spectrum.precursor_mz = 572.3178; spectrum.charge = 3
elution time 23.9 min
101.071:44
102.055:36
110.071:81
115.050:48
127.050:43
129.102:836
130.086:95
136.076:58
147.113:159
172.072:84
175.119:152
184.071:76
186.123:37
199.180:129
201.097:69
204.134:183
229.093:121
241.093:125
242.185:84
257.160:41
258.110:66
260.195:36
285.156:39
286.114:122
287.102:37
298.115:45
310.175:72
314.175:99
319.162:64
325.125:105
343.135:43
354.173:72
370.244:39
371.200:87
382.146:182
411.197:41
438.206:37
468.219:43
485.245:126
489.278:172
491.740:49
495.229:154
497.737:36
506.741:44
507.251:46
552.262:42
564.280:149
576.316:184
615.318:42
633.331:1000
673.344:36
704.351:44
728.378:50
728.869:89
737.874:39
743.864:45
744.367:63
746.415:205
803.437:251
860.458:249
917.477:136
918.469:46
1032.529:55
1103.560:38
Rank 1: LKQELASGALKQEN(deam)GK 90%
PTMs: deamidation on N14; Formula: C73H127N21O26; Error: +3.2 ppm; Bonds covered: 8 of 15; Observed mass: 1713.932 Da
Assignments:
101.071:44 Imm-Q
102.055:36 Imm-E
110.071:81 n/a
115.050:48 n/a
127.050:43 n/a
129.102:836 y1-H2O
130.086:95 y1-NH3
136.076:58 n/a
147.113:159 y1
172.072:84 n/a
175.119:152 n/a
184.071:76 n/a
186.123:37 y2-H2O
199.180:129 n/a
201.097:69 n/a
204.134:183 y2
229.093:121 n/a
241.093:125 n/a
242.185:84 b2
257.160:41 n/a
258.110:66 n/a
260.195:36 n/a
285.156:39 n/a
286.114:122 n/a
287.102:37 n/a
298.115:45 n/a
310.175:72 n/a
314.175:99 n/a
319.162:64 y3
325.125:105 n/a
343.135:43 n/a
354.173:72 n/a
370.244:39 b3
371.200:87 n/a
382.146:182 n/a
411.197:41 n/a
438.206:37 n/a
468.219:43 n/a
485.245:126 n/a
489.278:172 n/a
491.740:49 n/a
495.229:154 n/a
497.737:36 n/a
506.741:44 n/a
507.251:46 n/a
552.262:42 n/a
564.280:149 n/a
576.316:184 n/a
615.318:42 n/a
633.331:1000 n/a
673.344:36 y13^2+
704.351:44 y6
728.378:50 y14-H2O^2+
728.869:89 y14-NH3^2+
737.874:39 n/a
743.864:45 n/a
744.367:63 n/a
746.415:205 n/a
803.437:251 n/a
860.458:249 n/a
917.477:136 n/a
918.469:46 n/a
1032.529:55 y10
1103.560:38 y11

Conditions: Peptides were produced with trypsin as the protease. The data come from Q Exactive HF.